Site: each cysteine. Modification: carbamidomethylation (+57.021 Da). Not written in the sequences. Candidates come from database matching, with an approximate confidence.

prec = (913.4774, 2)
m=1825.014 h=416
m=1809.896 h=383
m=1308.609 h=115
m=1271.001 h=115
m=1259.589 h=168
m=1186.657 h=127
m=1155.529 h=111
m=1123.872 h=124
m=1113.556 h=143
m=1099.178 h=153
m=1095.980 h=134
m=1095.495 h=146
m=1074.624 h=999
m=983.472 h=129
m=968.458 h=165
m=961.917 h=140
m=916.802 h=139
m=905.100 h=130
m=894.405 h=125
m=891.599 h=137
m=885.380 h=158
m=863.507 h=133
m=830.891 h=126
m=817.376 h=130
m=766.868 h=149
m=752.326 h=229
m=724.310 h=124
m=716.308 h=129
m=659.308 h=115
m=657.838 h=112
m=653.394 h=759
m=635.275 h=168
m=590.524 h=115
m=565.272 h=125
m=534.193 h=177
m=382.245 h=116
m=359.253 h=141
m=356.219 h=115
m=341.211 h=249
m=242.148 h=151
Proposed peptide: SMFGSLEPPNIPQALPK (60%) or none of these (40%)
Fragment matches: 1074.624 y10, 653.394 y6, 752.326 b7, 863.507 y8-NH3, 1186.657 y11-NH3, 1155.529 b11-H2O

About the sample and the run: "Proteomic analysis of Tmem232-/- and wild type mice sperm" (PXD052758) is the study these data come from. The sample material stems from Mus musculus. Conditions of this sample: material: sperm from caudal epididymis; time: 8 weeks old; multiplexed genotypes: Tmem232 knockout and wild type. Digest: trypsin. Spectra were acquired on timsTOF Pro. Peaks come from MaxQuant's processed lists, in which most multiply charged fragments are given as 1+.